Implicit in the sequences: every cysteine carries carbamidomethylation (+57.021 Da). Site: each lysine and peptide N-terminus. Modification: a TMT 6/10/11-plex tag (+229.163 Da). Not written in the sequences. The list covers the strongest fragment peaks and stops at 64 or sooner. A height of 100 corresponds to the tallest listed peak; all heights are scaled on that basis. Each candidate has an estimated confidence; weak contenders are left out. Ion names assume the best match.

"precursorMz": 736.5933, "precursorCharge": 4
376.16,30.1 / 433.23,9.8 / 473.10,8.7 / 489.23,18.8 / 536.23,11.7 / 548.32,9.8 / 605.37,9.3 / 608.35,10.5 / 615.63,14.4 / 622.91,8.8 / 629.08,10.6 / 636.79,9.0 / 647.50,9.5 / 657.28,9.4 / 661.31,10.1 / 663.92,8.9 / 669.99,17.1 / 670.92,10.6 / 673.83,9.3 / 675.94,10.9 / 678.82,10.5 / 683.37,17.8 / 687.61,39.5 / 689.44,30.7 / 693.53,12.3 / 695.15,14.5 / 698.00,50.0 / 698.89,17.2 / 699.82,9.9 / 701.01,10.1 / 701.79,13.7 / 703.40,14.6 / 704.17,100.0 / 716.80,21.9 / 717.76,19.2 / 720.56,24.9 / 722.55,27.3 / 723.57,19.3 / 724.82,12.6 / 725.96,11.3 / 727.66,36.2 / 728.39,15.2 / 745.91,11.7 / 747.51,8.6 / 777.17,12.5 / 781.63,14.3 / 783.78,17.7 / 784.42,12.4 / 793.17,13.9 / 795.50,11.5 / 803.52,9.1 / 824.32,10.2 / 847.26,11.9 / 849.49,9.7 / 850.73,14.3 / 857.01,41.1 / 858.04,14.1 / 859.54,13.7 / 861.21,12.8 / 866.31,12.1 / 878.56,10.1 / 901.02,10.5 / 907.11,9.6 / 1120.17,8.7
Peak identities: no ion series assigned
Suggested sequence: no peptide assigned

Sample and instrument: Material from Homo sapiens was analysed. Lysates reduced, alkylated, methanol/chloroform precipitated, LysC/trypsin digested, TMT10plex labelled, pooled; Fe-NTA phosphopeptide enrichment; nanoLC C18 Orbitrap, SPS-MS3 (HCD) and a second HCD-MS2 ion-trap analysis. Which instrument? Orbitrap Fusion. The fragment scans are low resolution (about ±0.5 m/z).